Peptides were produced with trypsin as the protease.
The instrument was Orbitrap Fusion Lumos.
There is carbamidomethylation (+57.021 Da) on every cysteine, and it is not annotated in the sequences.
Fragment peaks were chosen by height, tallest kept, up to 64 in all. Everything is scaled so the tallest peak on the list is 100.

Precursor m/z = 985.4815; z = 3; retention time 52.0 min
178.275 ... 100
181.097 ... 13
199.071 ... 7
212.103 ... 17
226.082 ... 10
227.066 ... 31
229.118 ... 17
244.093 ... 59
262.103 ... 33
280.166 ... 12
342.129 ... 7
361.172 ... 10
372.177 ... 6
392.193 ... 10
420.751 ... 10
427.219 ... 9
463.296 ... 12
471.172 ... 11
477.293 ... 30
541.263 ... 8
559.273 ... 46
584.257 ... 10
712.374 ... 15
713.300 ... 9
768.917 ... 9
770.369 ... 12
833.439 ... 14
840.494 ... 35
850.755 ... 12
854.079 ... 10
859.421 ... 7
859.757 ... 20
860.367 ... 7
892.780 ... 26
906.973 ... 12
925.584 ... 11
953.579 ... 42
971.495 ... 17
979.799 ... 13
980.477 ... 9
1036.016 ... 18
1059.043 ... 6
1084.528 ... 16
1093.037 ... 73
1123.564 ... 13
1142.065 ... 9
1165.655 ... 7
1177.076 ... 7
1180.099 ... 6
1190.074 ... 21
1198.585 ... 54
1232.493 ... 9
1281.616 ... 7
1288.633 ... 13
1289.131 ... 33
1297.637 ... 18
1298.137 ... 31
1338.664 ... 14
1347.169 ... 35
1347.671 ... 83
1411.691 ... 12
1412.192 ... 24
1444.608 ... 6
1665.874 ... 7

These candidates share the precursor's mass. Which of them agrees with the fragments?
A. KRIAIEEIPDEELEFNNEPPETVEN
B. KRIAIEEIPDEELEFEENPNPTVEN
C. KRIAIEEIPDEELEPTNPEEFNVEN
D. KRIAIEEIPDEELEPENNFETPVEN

B
The b and y ions that match come to 15 for A, 21 for B, 14 for C and 16 for D.

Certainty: 99%
Peak labels:
262.103  y(2)
361.172  y(3)
559.273  y(5)
770.369  y(7)
840.494  b(7)
420.751  b(7)++
953.579  b(8)
477.293  b(8)++
1165.655  b(10)
712.374  b(12)++
768.917  b(13)++
1665.874  b(14)
833.439  b(14)++
906.973  b(15)++
971.495  b(16)++
1036.016  b(17)++
1093.037  b(18)++
1198.585  b(20)++
1297.637  b(22)++
1347.169  b(23)++
1411.691  b(24)++
244.093  y(2)-H2O
541.263  y(5)-H2O
1084.528  b(18)-NH3++
1190.074  b(20)-NH3++
1288.633  b(22)-H2O++
1289.131  b(22)-NH3++
1338.664  b(23)-NH3++
925.584  a(8)
979.799  p-NH3+++
212.103  internal-NP
229.118  internal-VE
342.129  internal-PDE
372.177  internal-IEE
427.219  internal-PTVE
471.172  internal-PDEE
584.257  internal-PDEEL
713.300  internal-PDEELE
1298.137  b(22)++ iso1
1347.671  b(23)++ iso1
1412.192  b(24)++ iso1